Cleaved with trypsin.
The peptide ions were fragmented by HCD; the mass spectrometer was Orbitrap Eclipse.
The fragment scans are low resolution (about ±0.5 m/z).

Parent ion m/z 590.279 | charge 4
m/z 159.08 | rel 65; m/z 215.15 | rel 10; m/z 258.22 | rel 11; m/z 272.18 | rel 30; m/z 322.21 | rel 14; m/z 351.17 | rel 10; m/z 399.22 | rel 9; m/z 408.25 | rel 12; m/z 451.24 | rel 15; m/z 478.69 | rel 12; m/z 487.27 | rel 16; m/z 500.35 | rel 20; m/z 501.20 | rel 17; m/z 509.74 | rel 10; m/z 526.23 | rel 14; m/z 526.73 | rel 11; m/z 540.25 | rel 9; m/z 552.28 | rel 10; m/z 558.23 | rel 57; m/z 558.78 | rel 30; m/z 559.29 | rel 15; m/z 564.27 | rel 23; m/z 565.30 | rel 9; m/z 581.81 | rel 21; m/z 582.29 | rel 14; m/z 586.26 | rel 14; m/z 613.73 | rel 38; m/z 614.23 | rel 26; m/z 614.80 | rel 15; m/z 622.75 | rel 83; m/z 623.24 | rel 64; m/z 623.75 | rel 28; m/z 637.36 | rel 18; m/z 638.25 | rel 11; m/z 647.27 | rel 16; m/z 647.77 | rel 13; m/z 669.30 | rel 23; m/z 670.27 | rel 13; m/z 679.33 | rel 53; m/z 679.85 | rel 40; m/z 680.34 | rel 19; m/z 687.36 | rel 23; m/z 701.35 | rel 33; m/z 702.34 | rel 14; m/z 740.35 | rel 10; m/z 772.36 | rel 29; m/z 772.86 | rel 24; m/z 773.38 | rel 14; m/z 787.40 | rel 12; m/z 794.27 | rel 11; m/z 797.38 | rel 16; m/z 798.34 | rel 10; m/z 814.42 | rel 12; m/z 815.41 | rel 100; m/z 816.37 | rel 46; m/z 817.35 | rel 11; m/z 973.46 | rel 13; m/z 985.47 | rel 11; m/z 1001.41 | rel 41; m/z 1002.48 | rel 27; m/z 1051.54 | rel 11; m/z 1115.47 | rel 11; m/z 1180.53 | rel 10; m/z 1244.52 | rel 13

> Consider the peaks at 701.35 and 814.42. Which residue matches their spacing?
Difference 113.07, in line with leucine or isoleucine (L/I) (residue mass 113.08).

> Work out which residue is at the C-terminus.
That is arginine (R).

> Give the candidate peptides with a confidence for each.
EGRGWTQWIEGDELHLEM(ox)R, 99%

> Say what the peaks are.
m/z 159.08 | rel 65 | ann immonium W; m/z 215.15 | rel 10 | ann unknown; m/z 258.22 | rel 11 | ann unknown; m/z 272.18 | rel 30 | ann unknown; m/z 322.21 | rel 14 | ann y2; m/z 351.17 | rel 10 | ann y5^2; m/z 399.22 | rel 9 | ann unknown; m/z 408.25 | rel 12 | ann unknown; m/z 451.24 | rel 15 | ann y3; m/z 478.69 | rel 12 | ann unknown; m/z 487.27 | rel 16 | ann unknown; m/z 500.35 | rel 20 | ann unknown; m/z 501.20 | rel 17 | ann unknown; m/z 509.74 | rel 10 | ann unknown; m/z 526.23 | rel 14 | ann unknown; m/z 526.73 | rel 11 | ann unknown; m/z 540.25 | rel 9 | ann unknown; m/z 552.28 | rel 10 | ann unknown; m/z 558.23 | rel 57 | ann unknown; m/z 558.78 | rel 30 | ann unknown; m/z 559.29 | rel 15 | ann unknown; m/z 564.27 | rel 23 | ann y4; m/z 565.30 | rel 9 | ann y4 13C; m/z 581.81 | rel 21 | ann unknown; m/z 582.29 | rel 14 | ann unknown; m/z 586.26 | rel 14 | ann b5; m/z 613.73 | rel 38 | ann unknown; m/z 614.23 | rel 26 | ann unknown; m/z 614.80 | rel 15 | ann unknown; m/z 622.75 | rel 83 | ann y10^2; m/z 623.24 | rel 64 | ann unknown; m/z 623.75 | rel 28 | ann unknown; m/z 637.36 | rel 18 | ann unknown; m/z 638.25 | rel 11 | ann unknown; m/z 647.27 | rel 16 | ann unknown; m/z 647.77 | rel 13 | ann unknown; m/z 669.30 | rel 23 | ann b6-18; m/z 670.27 | rel 13 | ann unknown; m/z 679.33 | rel 53 | ann y11^2; m/z 679.85 | rel 40 | ann unknown; m/z 680.34 | rel 19 | ann unknown; m/z 687.36 | rel 23 | ann b6; m/z 701.35 | rel 33 | ann y5; m/z 702.34 | rel 14 | ann y5 13C; m/z 740.35 | rel 10 | ann unknown; m/z 772.36 | rel 29 | ann y12^2; m/z 772.86 | rel 24 | ann unknown; m/z 773.38 | rel 14 | ann unknown; m/z 787.40 | rel 12 | ann a7; m/z 794.27 | rel 11 | ann unknown; m/z 797.38 | rel 16 | ann b7-18 or y6-17; m/z 798.34 | rel 10 | ann unknown; m/z 814.42 | rel 12 | ann y6; m/z 815.41 | rel 100 | ann b7; m/z 816.37 | rel 46 | ann b7 13C; m/z 817.35 | rel 11 | ann unknown; m/z 973.46 | rel 13 | ann a8; m/z 985.47 | rel 11 | ann unknown; m/z 1001.41 | rel 41 | ann b8; m/z 1002.48 | rel 27 | ann b8 13C; m/z 1051.54 | rel 11 | ann unknown; m/z 1115.47 | rel 11 | ann y9 or y18^2; m/z 1180.53 | rel 10 | ann unknown; m/z 1244.52 | rel 13 | ann y10